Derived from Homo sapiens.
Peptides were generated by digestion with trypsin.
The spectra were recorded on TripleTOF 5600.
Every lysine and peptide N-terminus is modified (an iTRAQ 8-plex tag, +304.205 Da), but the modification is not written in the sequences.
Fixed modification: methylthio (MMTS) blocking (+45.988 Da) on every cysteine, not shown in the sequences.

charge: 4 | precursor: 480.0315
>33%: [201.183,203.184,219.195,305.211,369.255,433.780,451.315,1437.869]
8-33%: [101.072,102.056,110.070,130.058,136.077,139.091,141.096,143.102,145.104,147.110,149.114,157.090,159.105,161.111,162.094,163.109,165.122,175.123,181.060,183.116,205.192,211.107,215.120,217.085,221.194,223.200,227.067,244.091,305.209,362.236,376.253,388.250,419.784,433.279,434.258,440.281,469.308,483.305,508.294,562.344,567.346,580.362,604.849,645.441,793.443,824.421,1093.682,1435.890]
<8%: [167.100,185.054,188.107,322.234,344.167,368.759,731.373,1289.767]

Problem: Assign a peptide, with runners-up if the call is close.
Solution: KEVQDEEK (99%)

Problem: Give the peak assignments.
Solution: 305.211 whole tag, 369.255 b1++, 433.780 b2++, 451.315 y1, 483.305 b3++, 562.344 y2-H2O, 580.362 y2, 604.849 b5++, 824.421 y4, 1093.682 b4